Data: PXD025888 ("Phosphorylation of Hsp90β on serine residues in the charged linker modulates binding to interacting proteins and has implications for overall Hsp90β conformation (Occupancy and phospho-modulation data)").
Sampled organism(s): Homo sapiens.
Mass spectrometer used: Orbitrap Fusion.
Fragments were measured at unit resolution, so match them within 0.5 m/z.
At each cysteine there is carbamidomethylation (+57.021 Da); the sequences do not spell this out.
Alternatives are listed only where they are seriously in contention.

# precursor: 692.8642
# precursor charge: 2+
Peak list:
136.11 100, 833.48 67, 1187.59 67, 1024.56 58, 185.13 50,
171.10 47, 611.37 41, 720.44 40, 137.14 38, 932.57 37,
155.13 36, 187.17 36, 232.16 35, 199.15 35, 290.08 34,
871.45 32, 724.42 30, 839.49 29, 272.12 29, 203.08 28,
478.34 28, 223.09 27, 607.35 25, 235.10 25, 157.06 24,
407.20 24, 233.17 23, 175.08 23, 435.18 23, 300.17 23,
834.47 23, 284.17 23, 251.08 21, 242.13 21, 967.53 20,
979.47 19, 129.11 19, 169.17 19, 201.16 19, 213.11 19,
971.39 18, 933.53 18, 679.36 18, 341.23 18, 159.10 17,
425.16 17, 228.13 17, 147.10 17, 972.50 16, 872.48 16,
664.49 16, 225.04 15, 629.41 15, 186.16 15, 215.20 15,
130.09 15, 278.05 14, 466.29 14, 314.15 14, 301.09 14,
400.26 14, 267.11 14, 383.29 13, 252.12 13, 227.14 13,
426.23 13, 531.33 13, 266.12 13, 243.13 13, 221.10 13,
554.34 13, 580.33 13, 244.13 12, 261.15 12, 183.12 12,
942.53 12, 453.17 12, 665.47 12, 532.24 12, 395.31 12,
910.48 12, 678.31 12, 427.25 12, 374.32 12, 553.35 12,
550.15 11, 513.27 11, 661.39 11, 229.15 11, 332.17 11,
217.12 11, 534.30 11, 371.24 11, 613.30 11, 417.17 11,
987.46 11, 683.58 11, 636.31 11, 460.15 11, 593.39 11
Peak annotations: 155.13 [y1 +K[Label:13C(6)15N(2)]]; 341.23 [y3 +SV]; 478.34 [y4 +H]; 607.35 [y5 +E]; 720.44 [y6 +L]; 833.48 [y7 +L]; 932.57 [y8 +V]; 203.08 [b2 +SD]; 290.08 [b3 +S]; 453.17 [b4 +Y]; 185.13 [b2-H2O]; 272.12 [b3-H2O]; 435.18 [b4-H2O]; 534.30 [b5-H2O]; 175.08 [a2]; 425.16 [a4]; 136.11 [immonium Y]; 834.47 [y7 M+1]; 933.53 [y8 M+1]
Best candidate: SDSYVLLEHSVK[Label:13C(6)15N(2)], probability 99%
Modified residues: a heavy SILAC label on K12; Chemical formula: C55[13C]6H97N13[15N]2O21; Precursor error: +0.9 ppm; Share of listed intensity explained: 29%; Residues whose order the peaks leave open: S1-D2, S10-V11